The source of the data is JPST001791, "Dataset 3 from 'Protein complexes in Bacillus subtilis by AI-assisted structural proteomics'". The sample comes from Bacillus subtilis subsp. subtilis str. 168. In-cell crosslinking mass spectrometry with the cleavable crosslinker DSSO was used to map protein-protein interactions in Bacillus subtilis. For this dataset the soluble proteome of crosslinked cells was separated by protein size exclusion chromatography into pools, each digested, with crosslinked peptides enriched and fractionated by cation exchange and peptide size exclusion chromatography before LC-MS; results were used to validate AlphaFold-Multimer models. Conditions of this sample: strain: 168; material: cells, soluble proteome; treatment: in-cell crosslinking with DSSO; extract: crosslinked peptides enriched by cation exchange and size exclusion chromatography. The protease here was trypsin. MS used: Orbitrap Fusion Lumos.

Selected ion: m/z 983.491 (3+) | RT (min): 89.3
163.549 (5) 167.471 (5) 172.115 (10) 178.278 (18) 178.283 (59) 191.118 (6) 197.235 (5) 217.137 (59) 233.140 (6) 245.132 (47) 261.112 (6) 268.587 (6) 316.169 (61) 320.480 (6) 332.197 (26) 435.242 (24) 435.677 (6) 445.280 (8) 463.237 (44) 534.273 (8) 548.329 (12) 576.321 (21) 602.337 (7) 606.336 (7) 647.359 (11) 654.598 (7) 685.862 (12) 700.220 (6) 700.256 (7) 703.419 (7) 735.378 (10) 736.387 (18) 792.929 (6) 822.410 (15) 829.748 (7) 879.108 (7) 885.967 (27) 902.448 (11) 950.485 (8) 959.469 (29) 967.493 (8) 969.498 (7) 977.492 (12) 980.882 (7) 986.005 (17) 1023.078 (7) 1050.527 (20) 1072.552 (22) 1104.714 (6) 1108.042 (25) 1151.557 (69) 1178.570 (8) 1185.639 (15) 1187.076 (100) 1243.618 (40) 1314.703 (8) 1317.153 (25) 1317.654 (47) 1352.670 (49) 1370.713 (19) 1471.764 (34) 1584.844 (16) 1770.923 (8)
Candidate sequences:
1. MIAFLASDEAEWITGQIIHSEGGFIRG, confident
PTMs: none
Formula: C133H202N34O40S
Calculated monoisotopic mass: 2947.4538 Da
From protein: Uncharacterized oxidoreductase YjdA (yjdA, O31642)
Location: 225-251
Species: Bacillus subtilis
Precursor neutral mass: 2947.451 Da
Residues the ladder does not order: M1-I2, G15-Q16, G22-G27
Fragment assignments: 1187.08: y22^2+ | 1151.56: y21^2+ | 316.17: b3 | 217.14: a2 | 1352.67: y25^2+ | 1317.65: y24^2+ 13C | 245.13: b2 | 463.24: b4 | 1243.62: y23^2+ | 1471.76: y14 | 959.47: y9 | 885.97: y16^2+ | 332.20: int(IAF) | 1108.04: y20^2+ | 1317.15: y24^2+ | 435.24: a4 | 1072.55: y10 | 576.32: b5 | 1050.53: y19^2+ | 1370.71: y13 | 736.39: y14^2+ | 986.01: y18^2+ | 1584.84: y15 | 1185.64: y11 | 822.41: y8 | 685.86: y13^2+ | 548.33: a5 | 977.49: p-18^3+ | 647.36: b6 | 735.38: y7 | 445.28: int(IAFL) | 1770.92: y16 | 950.49: y17^2+ | 1178.57: y22-17^2+ | 606.34: y6 | 792.93: y15^2+